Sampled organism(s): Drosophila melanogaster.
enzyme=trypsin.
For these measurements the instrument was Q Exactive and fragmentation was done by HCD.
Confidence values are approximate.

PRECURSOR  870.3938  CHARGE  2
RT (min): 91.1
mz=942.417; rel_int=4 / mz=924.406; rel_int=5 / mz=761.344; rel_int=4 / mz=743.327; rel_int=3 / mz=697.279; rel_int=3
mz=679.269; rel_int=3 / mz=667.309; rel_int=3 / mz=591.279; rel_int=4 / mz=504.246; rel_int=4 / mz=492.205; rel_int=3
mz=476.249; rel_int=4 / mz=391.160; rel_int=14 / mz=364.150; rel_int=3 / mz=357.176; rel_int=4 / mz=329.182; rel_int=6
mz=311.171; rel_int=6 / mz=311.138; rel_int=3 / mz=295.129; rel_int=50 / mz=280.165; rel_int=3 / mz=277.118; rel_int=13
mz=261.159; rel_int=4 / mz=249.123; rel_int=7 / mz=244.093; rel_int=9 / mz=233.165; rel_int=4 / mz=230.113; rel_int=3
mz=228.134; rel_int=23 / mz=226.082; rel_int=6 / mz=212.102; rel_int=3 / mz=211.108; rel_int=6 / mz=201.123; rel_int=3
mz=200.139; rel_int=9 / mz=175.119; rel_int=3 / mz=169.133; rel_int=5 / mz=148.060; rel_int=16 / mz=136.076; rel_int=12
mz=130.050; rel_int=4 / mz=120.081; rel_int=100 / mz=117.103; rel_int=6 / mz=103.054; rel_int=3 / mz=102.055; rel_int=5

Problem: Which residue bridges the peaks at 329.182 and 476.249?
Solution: For a gap of 147.067, the match is phenylalanine (F), with residue mass 147.068.

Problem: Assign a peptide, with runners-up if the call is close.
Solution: VQTFDSTYFENIFE
Confidence: firm

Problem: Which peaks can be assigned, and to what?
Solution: 120.081 -> imm. F, 295.129 -> y_2, 228.134 -> b_2, 148.060 -> y_1, 391.160 -> int FEN, 277.118 -> y_2-H2O, 136.076 -> imm. Y, 200.139 -> a_2, 244.093 -> int EN, 249.123 -> int TF, 329.182 -> b_3, 311.171 -> b_3-H2O, 211.108 -> b_2-NH3, 226.082 -> int EN-H2O, 924.406 -> b_8-H2O, 102.055 -> imm. E, 476.249 -> b_4, 233.165 -> int IF-CO, 357.176 -> int ENI, 504.246 -> y_4-H2O, 761.344 -> b_7-H2O, 942.417 -> b_8, 261.159 -> int IF, 591.279 -> b_5, 130.050 -> y_1-H2O, 311.138 -> int YF, 212.102 -> int QT-H2O, 364.150 -> int TFD, 230.113 -> int QT, 492.205 -> int QTFD

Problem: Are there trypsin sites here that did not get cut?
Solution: Missed cleavages: none.